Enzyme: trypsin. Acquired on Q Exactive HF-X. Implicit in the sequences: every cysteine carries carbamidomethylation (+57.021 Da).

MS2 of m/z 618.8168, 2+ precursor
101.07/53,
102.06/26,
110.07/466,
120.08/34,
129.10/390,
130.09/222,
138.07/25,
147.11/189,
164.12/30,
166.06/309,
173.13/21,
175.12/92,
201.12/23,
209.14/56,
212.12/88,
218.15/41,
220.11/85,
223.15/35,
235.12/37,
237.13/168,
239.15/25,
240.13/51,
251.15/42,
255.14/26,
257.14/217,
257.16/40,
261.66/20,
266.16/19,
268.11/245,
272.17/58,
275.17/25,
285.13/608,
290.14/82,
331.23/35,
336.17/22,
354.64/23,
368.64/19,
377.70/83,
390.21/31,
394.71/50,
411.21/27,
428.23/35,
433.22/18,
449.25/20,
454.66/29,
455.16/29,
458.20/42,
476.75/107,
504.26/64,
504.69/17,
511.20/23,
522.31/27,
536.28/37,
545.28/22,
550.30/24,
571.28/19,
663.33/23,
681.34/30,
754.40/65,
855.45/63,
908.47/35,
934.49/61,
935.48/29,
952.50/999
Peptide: FHPTHLTMPR
Est. probability: 99%
Elemental formula: C56H85N17O13S; Monoisotopic mass: 1235.6233 Da; Mass error: -3.5 ppm; Share of listed intensity explained: 55%; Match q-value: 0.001; Measured neutral mass: 1235.619 Da; Stretches of unproven order: H5-L6, T7-M8
Assignments: 110.07: immonium H | 120.08: immonium F | 175.12: y1 | 223.15: internal HL-CO | 235.12: internal HP | 251.15: internal HL | 255.14: y2-NH3 | 257.14: a2 | 272.17: y2 | 285.13: b2 | 336.17: internal HPT | 377.70: y6++ | 428.23: y7++ | 449.25: internal PTHL | 476.75: y8++ | 504.26: y4 | 536.28: y9-H2O++ | 545.28: y9++ | 550.30: internal PTHLT | 681.34: internal PTHLTM | 754.40: y6 | 855.45: y7 | 934.49: y8-H2O | 935.48: y8-NH3 | 952.50: y8